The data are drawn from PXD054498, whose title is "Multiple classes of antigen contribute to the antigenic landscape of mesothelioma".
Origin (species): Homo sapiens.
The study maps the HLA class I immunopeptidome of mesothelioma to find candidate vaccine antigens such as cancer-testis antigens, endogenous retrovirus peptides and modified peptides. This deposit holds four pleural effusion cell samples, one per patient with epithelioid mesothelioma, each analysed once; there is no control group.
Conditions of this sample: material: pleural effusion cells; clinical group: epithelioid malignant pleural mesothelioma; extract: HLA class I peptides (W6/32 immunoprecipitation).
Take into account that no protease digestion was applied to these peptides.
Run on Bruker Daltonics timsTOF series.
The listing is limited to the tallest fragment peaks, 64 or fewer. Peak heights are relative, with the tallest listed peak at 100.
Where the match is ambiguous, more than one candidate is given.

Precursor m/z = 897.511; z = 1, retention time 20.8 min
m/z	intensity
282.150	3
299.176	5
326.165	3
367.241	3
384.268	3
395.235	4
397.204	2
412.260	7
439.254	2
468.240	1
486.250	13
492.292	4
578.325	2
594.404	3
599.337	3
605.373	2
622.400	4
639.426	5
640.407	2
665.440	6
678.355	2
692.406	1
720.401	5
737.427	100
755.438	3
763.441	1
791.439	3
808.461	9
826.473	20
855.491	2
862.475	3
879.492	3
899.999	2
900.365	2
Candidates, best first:
#1 AARLPLDAA - 0.99
Theoretical neutral mass: 896.5080 Da
Matched intensity: 86%
From protein: Transmembrane glycoprotein NMB (GPNMB, Q14956)
Protein positions: 14-22
Taxon: Homo sapiens
Stretches of unproven order: P5-L6
Peak assignments:
282.150	3	unassigned
299.176	5	b3
326.165	3	int PLD
367.241	3	int RLP
384.268	3	a4
395.235	4	b4-NH3
397.204	2	int PLDA
412.260	7	b4
439.254	2	int LPLD
468.240	1	y5-H2O
486.250	13	y5
492.292	4	b5-NH3
578.325	2	unassigned
594.404	3	a6
599.337	3	y6
605.373	2	b6-NH3
622.400	4	b6
639.426	5	unassigned
640.407	2	unassigned
665.440	6	unassigned
678.355	2	unassigned
692.406	1	unassigned
720.401	5	b7-NH3
737.427	100	b7
755.438	3	y7
763.441	1	unassigned
791.439	3	b8-NH3
808.461	9	b8
826.473	20	y8
855.491	2	unassigned
862.475	3	unassigned
879.492	3	prec-H2O
899.999	2	unassigned
900.365	2	unassigned